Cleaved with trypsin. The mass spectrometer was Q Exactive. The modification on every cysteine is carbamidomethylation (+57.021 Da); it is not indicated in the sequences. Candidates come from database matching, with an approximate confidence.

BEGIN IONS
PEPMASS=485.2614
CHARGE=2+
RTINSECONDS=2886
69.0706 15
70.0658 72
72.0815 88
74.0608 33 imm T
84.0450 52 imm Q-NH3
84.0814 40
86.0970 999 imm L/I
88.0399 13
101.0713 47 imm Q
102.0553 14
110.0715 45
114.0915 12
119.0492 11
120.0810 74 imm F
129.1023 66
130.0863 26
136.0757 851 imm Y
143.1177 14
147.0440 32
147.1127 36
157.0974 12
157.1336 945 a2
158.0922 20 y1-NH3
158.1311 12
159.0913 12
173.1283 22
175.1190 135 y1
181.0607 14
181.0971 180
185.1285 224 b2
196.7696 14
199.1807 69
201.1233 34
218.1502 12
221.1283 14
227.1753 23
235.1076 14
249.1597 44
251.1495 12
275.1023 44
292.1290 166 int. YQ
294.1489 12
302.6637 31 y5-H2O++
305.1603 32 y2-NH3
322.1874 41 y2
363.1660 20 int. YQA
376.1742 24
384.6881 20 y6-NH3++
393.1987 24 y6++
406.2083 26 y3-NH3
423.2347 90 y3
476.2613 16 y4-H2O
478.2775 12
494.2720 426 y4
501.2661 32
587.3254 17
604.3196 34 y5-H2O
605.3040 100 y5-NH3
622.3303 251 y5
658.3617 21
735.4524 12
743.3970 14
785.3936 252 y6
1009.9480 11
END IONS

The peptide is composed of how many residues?
8 residues in total.

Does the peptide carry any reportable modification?
No, nothing to report.

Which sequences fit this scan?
{"AIYQATFR": 0.99}

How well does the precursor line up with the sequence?
Compared with the calculated m/z (485.2613), the error amounts to +0.3 ppm.

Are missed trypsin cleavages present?
No site was missed.

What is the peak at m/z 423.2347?
m/z 423.2347 is y3: the last 3 residues (TFR), charge 1+.